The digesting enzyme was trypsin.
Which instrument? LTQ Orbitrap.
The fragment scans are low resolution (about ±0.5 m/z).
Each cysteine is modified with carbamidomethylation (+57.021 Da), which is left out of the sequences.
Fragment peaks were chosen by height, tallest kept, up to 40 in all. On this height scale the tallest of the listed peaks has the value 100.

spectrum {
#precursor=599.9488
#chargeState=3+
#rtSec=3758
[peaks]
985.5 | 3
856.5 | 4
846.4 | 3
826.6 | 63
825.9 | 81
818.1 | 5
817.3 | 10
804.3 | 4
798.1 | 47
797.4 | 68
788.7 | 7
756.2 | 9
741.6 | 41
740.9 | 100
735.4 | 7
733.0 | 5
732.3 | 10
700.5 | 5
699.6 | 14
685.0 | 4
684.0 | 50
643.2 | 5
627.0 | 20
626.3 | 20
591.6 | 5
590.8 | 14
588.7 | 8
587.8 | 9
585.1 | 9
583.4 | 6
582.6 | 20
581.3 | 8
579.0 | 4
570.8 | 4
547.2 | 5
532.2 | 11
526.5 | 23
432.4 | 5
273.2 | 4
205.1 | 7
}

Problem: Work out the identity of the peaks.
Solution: 740.9 = y13++ | 825.9 = y15++ | 797.4 = y14++ | 826.6 = b15++ | 684.0 = y12++ | 526.5 = y9++ | 582.6 = y10++ | 626.3 = y11++ | 532.2 = b10++ or y14+++ | 732.3 = y13-NH3++ or y13-H2O++ | 735.4 = y6 | 205.1 = b2 | 547.2 = b5 | 804.3 = b8 | 846.4 = y7-NH3

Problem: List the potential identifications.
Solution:
#1 FGLNDSLGMQSEDEKK - 99%

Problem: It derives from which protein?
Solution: AP-2 complex subunit mu (APM4, Q99186), residues 253 to 268.

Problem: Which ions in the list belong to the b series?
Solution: b2, b5, b8 and b15.

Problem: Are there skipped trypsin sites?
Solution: Total missed: 1 (after K15).